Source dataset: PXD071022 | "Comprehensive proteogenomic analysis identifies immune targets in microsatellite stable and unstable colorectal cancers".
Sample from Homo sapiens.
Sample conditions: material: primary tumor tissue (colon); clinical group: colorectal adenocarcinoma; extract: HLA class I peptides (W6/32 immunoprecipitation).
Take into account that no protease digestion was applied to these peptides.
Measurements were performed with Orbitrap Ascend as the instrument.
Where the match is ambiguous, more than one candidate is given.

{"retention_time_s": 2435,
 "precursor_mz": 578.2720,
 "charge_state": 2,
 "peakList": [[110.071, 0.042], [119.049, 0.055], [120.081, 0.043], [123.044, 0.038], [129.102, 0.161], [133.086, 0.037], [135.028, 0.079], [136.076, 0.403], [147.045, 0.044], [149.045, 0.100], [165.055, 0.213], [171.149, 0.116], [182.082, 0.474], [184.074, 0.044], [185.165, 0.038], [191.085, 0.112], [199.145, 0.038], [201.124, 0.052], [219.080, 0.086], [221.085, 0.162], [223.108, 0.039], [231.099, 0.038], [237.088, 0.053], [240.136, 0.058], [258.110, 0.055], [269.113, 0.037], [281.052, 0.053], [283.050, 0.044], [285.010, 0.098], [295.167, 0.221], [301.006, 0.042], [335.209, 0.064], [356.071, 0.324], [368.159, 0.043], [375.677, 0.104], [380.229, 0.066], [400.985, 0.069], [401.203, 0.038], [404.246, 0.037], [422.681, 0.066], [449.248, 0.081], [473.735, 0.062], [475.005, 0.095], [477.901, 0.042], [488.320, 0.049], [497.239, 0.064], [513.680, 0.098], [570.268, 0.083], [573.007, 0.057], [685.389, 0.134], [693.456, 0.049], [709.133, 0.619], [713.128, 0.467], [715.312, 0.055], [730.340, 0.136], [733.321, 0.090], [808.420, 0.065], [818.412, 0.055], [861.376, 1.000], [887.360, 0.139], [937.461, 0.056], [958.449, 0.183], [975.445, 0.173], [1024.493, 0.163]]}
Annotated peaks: 182.082 [y1 +Y], 295.167 [y2 +L], 808.420 [y6], 937.461 [y7 +E], 1024.493 [y8 +S], 219.080 [b2 +MS], 733.321 [b6], 861.376 [b7 +Q], 715.312 [b6-H2O], 422.681 [b7-NH3^2], 191.085 [a2], 136.076 [immonium Y]
Proposed sequence: MSEKQEQLY
Est. probability: 0.99
PTMs: none
Elemental formula: C49H78N12O18S
Mass error: +1.4 ppm
Share of listed intensity explained: 35%
Bond coverage: 6 of 8
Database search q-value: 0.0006
From protein: SWI/SNF-related matrix-associated actin-dependent regulator of chromatin subfamily A containing DEAD/H box 1 (SMARCAD1, Q9H4L7)
Protein's organism: Homo sapiens
Neutral mass: 1154.529 Da
Residues whose order the peaks leave open: K4-E6